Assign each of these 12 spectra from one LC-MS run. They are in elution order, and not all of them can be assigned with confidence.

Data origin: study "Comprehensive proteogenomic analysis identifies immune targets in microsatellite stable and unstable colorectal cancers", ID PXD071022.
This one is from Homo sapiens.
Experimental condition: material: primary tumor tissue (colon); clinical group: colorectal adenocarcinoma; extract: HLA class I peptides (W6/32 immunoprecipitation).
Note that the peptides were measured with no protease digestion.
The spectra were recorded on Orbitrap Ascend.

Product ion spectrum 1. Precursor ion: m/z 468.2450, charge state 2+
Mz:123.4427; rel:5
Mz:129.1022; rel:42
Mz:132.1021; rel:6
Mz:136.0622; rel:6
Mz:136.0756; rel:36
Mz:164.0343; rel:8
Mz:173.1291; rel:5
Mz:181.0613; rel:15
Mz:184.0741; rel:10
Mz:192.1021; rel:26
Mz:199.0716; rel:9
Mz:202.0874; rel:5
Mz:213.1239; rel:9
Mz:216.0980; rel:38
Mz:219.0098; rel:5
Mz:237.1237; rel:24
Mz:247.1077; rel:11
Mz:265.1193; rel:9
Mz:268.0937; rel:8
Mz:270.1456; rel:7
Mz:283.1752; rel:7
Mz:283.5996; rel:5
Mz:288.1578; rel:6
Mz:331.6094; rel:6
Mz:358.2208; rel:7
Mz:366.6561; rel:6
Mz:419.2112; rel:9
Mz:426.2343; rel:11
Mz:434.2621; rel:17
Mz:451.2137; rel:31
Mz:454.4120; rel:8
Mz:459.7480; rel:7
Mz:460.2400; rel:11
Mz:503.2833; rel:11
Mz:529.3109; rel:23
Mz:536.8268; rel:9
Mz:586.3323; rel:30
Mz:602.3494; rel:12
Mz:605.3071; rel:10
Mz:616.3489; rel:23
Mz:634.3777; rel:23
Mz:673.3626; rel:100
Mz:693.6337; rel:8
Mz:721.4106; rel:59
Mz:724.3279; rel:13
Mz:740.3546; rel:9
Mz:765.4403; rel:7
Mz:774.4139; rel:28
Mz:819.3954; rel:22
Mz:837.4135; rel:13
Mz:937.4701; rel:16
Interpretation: no confident match

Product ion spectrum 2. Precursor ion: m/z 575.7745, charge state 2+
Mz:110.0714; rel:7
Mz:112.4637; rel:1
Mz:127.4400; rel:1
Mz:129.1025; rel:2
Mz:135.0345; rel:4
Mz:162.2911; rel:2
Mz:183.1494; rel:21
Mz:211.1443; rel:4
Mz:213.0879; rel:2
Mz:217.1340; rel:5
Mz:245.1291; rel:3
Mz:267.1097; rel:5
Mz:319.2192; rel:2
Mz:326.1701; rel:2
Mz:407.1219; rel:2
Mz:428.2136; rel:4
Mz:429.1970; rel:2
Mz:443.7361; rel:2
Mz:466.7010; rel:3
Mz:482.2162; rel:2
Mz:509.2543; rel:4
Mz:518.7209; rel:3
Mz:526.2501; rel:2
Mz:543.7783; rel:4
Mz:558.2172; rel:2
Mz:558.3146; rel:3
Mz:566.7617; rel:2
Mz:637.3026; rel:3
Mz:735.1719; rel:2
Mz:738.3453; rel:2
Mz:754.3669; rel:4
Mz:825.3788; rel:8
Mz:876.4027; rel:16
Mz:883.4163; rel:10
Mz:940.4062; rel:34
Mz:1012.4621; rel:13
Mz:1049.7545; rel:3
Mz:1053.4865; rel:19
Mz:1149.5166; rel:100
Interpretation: PLDSTSRIM[Oxidation]D
Match confidence: 98%
Could also be: none found
Precursor error: +0.7 ppm
Protein match: ATP synthase F(1) complex subunit beta, mitochondrial (ATP5F1B, P06576)
Marked peaks: 183.1494 -> a2; 211.1443 -> b2; 326.1701 -> b3; 509.2543 -> b9^2; 543.7783 -> parent-64^2; 566.7617 -> parent-18^2; 637.3026 -> y5; 738.3453 -> y6; 825.3788 -> y7; 876.4027 -> y8-64; 940.4062 -> y8; 1053.4865 -> y9

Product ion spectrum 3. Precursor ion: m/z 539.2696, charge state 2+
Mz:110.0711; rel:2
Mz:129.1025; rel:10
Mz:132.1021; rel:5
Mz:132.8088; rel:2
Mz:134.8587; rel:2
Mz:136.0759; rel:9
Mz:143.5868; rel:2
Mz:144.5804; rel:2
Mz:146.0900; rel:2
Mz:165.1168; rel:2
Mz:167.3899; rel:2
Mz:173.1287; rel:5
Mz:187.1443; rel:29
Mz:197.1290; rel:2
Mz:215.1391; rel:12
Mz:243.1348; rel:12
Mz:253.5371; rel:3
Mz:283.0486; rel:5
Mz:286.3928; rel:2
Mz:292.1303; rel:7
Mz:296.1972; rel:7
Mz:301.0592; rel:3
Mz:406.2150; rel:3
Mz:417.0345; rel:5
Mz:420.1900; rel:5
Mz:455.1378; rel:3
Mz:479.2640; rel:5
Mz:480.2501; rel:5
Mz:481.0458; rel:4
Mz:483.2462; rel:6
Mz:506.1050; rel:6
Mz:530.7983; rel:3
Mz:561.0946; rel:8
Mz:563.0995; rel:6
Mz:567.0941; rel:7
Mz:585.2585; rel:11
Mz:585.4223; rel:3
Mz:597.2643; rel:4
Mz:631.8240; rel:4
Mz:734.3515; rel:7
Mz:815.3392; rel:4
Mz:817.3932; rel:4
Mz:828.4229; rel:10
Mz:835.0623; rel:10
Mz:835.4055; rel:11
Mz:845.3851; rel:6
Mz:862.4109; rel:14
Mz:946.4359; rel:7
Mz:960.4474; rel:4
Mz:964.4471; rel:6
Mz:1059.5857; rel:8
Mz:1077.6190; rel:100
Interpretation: IETKSEEEL
Match confidence: 90%
Could also be: none found
Precursor error: +0.8 ppm
Protein match: Serine/threonine-protein kinase 10 (STK10, O94804)
Marked peaks: 132.1021 -> y1; 215.1391 -> a2; 243.1348 -> b2; 734.3515 -> y6; 817.3932 -> b7; 835.4055 -> y7; 946.4359 -> b8; 964.4471 -> y8

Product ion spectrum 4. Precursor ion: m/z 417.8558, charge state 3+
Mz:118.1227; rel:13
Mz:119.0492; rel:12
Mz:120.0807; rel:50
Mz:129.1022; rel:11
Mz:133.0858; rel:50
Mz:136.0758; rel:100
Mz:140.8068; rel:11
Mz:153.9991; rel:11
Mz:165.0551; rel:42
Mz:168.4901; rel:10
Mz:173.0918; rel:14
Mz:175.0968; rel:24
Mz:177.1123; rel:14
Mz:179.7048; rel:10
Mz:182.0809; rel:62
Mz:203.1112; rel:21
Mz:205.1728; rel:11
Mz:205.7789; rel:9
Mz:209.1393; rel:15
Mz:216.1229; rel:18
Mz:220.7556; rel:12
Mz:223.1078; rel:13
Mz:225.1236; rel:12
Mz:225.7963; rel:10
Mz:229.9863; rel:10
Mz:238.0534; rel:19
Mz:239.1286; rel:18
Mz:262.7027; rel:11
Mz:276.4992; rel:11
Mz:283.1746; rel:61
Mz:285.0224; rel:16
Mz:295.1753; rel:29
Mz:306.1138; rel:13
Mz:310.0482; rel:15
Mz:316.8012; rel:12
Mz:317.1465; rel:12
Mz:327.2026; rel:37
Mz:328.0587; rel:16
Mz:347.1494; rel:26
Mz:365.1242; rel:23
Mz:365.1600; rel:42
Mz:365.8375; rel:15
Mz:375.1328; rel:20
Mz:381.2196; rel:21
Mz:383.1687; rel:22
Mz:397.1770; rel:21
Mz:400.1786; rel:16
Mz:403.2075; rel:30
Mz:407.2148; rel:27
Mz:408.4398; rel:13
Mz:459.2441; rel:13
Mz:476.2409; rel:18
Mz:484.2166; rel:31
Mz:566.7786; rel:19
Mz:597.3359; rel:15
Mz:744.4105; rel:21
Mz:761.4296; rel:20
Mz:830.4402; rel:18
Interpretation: no reliable match

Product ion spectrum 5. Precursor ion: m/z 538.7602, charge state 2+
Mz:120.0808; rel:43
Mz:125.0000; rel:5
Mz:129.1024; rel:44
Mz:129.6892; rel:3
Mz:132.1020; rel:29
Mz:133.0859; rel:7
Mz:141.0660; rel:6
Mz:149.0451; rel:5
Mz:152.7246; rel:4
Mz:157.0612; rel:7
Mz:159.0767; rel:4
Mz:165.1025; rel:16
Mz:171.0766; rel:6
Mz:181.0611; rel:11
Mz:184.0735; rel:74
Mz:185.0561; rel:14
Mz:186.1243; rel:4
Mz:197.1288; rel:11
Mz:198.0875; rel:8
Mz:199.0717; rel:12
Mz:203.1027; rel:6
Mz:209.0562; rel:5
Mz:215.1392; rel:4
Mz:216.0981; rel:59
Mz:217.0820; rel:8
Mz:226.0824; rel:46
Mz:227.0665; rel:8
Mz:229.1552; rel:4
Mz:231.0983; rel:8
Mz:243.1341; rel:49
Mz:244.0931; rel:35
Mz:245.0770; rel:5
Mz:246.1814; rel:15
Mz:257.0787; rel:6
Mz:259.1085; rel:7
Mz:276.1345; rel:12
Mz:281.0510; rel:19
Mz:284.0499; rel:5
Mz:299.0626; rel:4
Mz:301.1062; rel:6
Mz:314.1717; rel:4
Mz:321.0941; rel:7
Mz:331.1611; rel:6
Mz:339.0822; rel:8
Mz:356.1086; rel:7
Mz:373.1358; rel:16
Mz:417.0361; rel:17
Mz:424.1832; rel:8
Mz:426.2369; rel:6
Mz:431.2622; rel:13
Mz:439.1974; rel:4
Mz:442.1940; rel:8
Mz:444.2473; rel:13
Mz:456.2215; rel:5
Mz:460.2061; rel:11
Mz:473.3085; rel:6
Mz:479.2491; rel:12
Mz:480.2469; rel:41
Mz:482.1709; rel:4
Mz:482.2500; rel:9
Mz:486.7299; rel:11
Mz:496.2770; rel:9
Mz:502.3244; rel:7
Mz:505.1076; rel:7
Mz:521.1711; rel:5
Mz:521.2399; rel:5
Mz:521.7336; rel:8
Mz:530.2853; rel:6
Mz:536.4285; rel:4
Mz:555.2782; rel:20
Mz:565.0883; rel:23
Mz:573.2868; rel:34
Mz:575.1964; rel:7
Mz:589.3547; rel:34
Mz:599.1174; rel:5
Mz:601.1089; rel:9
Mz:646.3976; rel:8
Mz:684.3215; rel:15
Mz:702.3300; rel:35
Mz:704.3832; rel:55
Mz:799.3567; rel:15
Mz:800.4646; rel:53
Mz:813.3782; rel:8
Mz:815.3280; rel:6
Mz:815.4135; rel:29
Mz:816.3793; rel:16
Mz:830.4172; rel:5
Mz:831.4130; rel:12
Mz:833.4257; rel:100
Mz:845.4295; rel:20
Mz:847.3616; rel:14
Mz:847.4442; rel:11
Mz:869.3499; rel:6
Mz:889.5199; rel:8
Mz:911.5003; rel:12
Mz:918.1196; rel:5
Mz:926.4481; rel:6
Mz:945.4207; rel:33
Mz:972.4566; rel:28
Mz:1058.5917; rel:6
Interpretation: NEEDSKIEL
Match confidence: 98%
Could also be: none found
Precursor error: +2.3 ppm
Protein match: Lamina-associated polypeptide 2, isoforms beta/gamma (TMPO, P42167)
Marked peaks: 132.1020 -> y1; 216.0981 -> a2; 226.0824 -> b2-18; 227.0665 -> b2-17; 243.1341 -> y2-18; 244.0931 -> b2; 331.1611 -> DSK internal; 356.1086 -> b3-17; 373.1358 -> b3; 444.2473 -> DSKI internal; 460.2061 -> EDSK internal; 502.3244 -> y4; 575.1964 -> b5; 589.3547 -> y5; 704.3832 -> y6; 815.4135 -> y7-18; 816.3793 -> b7; 833.4257 -> y7; 945.4207 -> b8

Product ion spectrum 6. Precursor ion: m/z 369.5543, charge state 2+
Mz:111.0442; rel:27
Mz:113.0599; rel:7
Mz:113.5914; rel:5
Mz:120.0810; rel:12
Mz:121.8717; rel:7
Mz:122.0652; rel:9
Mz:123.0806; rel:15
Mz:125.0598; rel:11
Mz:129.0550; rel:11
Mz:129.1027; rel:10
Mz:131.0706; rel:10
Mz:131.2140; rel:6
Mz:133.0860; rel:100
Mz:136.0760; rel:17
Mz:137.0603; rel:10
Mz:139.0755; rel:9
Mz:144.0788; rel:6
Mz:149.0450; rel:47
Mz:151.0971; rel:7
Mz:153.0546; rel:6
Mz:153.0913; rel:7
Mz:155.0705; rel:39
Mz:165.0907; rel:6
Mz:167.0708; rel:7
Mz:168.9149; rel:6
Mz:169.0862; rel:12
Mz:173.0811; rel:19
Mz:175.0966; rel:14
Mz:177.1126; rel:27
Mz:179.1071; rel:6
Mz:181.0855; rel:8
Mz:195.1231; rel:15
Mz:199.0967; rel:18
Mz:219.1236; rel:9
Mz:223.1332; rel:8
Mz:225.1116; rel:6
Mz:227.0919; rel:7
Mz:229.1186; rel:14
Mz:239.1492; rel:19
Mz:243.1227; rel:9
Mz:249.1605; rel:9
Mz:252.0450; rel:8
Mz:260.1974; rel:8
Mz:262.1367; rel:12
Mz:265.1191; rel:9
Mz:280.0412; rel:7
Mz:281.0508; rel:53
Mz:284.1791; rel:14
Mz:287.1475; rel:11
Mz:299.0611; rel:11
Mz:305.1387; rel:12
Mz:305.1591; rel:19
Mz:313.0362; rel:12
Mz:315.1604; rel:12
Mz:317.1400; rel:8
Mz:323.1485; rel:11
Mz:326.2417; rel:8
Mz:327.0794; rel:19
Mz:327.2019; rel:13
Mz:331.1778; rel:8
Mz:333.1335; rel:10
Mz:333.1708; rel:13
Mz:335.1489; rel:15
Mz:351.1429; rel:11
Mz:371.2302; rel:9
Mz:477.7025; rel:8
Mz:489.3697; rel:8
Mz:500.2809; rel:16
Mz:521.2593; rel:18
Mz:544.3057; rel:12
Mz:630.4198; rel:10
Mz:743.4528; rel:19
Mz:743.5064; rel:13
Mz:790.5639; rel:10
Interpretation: unidentified

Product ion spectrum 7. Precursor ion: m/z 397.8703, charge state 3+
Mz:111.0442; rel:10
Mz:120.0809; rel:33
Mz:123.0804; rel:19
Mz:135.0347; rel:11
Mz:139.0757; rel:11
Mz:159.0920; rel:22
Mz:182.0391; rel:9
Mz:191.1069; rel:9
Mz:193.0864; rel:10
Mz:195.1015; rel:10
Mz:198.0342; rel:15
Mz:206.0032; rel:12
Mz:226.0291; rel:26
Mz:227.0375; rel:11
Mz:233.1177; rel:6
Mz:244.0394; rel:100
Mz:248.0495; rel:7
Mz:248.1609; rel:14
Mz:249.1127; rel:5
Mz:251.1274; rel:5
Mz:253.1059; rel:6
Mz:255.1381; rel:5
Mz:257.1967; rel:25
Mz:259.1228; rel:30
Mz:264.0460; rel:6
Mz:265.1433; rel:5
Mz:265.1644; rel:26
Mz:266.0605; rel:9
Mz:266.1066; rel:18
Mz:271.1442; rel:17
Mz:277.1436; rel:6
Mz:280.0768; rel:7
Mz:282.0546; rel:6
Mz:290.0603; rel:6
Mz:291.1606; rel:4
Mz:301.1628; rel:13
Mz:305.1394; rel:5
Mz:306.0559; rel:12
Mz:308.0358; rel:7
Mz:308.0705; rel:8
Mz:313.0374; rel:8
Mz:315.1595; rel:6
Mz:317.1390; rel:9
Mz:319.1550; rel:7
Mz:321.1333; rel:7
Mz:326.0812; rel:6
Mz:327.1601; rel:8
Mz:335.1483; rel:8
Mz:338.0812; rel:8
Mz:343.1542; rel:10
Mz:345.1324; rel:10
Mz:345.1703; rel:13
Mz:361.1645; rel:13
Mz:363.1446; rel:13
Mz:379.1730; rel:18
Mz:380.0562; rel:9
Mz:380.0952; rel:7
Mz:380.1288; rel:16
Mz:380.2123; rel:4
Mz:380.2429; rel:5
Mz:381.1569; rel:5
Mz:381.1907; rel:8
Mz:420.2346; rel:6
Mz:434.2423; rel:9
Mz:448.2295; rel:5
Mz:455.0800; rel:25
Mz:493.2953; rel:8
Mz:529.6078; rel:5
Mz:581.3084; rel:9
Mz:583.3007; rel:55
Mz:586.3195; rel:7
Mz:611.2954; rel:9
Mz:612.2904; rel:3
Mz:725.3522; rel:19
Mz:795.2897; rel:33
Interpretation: GSRFYFWTK
Match confidence: 85%
Could also be: none found
Precursor error: +1.5 ppm
Protein match: NADH dehydrogenase [ubiquinone] 1 alpha subcomplex subunit 8 (NDUFA8, P51970)
Marked peaks: 120.0809 -> immonium F; 159.0920 -> immonium W; 248.1609 -> y2; 291.1606 -> y4^2; 301.1628 -> b3; 420.2346 -> a4; 434.2423 -> y3; 448.2295 -> b4; 581.3084 -> y4; 583.3007 -> a5; 611.2954 -> b5

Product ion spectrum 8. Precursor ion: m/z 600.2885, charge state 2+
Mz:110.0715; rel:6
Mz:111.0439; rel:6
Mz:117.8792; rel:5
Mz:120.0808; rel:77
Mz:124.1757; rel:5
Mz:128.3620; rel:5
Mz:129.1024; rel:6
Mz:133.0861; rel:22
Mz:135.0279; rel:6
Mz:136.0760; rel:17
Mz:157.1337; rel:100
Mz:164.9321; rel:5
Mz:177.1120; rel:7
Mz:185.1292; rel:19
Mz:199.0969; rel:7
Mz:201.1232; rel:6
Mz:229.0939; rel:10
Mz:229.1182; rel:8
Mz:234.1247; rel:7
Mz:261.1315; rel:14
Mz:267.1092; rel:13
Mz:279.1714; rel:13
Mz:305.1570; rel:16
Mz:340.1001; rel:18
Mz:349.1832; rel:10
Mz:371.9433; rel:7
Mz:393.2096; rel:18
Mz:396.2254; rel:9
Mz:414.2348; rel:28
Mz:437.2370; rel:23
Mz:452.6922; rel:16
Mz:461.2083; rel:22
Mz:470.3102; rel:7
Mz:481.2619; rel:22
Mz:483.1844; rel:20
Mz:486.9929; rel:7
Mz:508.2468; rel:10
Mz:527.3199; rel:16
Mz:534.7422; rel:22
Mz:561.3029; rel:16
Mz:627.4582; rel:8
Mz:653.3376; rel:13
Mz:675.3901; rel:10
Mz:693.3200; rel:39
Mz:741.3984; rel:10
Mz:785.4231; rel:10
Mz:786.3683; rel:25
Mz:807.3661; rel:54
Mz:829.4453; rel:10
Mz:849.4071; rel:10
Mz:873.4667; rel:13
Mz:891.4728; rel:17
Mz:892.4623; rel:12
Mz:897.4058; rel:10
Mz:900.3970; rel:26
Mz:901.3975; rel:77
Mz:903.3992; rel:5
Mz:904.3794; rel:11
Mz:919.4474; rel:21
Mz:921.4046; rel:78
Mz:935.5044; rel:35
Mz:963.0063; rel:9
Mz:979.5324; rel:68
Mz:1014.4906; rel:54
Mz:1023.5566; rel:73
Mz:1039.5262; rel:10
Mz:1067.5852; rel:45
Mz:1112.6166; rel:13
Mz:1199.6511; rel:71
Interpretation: HEESPLNNFL
Match confidence: 95%
Could also be: none found
Precursor error: +0.5 ppm
Protein match: GDP-fucose protein O-fucosyltransferase 4 (FUT11, Q495W5)
Marked peaks: 110.0715 -> immonium H; 120.0808 -> immonium F; 267.1092 -> b2; 279.1714 -> y2; 393.2096 -> y3; 452.6922 -> b8-17^2; 461.2083 -> b8^2; 483.1844 -> b4; 534.7422 -> b9^2; 693.3200 -> b6; 807.3661 -> b7; 903.3992 -> b8-18; 904.3794 -> b8-17; 921.4046 -> b8

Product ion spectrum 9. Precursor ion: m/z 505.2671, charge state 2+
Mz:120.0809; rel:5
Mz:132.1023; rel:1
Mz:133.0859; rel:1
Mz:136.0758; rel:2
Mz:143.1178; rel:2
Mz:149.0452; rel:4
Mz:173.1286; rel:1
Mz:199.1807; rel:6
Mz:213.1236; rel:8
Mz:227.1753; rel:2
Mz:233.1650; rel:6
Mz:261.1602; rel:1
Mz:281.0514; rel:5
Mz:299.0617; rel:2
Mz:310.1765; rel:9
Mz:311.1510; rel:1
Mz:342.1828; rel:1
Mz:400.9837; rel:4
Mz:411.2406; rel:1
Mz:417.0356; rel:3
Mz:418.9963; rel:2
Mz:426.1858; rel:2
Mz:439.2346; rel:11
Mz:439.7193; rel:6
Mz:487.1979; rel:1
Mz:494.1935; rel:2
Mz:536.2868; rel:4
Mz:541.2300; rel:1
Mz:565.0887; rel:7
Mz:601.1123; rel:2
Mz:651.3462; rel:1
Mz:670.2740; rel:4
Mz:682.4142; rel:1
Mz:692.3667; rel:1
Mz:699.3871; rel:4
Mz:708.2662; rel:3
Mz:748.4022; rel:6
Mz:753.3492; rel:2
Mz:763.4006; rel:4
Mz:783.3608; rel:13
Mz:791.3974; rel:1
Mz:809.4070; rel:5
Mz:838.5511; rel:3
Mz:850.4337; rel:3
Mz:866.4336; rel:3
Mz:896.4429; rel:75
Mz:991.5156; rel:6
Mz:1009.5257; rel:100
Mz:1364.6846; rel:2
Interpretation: none found

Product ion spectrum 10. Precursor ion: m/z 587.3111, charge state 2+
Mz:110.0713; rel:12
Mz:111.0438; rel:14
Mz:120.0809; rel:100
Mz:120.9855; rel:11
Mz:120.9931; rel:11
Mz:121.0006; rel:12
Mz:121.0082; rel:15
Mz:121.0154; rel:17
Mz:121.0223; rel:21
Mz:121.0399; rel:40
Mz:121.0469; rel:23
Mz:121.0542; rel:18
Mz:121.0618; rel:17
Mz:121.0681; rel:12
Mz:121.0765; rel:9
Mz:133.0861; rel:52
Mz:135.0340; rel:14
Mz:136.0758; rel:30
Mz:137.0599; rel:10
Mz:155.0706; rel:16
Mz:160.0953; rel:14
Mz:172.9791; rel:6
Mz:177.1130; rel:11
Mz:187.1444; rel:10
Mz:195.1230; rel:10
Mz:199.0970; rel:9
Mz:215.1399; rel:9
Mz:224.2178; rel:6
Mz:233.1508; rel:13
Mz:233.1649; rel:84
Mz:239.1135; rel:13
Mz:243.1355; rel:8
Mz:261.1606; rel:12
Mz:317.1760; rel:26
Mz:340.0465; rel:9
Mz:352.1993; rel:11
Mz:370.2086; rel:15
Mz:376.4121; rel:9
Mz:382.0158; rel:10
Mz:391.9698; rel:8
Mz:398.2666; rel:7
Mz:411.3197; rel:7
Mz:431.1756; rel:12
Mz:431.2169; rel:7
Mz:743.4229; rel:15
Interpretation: not identified

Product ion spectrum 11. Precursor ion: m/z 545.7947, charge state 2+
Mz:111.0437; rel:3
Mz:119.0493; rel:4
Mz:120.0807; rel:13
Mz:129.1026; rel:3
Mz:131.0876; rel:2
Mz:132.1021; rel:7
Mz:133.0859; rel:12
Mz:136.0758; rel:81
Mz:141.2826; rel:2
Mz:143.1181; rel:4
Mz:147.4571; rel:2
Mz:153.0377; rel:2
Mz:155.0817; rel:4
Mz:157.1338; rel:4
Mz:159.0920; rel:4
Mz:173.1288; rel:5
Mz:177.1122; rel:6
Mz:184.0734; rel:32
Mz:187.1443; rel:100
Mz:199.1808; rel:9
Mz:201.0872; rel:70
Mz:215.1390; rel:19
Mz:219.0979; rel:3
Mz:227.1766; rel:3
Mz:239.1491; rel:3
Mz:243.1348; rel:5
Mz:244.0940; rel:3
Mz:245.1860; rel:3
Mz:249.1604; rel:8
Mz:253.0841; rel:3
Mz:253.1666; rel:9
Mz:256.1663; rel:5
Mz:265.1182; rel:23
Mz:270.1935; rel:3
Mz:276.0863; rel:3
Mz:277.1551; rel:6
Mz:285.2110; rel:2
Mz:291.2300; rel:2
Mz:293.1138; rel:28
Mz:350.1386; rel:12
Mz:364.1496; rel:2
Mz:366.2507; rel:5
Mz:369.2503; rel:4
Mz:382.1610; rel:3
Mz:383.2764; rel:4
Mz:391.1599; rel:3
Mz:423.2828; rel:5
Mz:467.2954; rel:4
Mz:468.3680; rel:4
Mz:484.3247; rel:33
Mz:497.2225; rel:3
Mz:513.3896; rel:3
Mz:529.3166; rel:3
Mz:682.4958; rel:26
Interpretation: unidentified

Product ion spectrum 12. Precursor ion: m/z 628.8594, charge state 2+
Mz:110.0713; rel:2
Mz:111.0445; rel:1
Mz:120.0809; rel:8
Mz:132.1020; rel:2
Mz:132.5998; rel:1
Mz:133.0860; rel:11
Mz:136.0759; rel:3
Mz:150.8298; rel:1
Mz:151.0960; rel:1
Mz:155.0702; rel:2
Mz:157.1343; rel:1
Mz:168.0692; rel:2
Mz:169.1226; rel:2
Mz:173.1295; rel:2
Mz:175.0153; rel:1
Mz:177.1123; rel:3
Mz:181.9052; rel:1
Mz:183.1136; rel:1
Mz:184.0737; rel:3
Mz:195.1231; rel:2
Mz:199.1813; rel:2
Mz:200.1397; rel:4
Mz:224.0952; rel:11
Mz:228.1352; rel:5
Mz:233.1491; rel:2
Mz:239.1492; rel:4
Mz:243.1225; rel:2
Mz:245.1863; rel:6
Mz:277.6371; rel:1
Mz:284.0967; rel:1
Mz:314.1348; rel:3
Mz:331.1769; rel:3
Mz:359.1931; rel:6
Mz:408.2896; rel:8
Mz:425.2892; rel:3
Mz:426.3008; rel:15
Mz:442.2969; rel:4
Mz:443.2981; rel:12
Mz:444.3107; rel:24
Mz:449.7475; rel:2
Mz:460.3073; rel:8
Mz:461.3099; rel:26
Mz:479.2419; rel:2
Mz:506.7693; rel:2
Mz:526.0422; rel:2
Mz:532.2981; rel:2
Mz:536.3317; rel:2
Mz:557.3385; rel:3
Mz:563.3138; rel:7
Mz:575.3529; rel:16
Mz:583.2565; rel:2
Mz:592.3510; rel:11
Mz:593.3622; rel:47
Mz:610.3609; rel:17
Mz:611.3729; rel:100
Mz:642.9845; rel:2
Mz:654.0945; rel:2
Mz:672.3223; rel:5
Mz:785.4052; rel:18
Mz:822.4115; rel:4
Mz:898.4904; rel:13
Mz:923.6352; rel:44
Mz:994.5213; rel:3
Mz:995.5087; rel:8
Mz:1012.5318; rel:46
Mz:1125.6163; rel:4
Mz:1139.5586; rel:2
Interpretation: KETPDTLLNIL
Match confidence: 95%
Could also be: none found
Precursor error: +1.5 ppm
Protein match: Serine/threonine-protein kinase Nek3 (NEK3, P51956)
Marked peaks: 132.1020 -> y1; 245.1863 -> y2; 314.1348 -> TPD internal; 359.1931 -> b3; 449.7475 -> b8^2; 506.7693 -> b9^2; 563.3138 -> b10^2; 672.3223 -> b6; 785.4052 -> b7; 898.4904 -> b8; 994.5213 -> b9-18; 995.5087 -> b9-17; 1012.5318 -> b9; 1125.6163 -> b10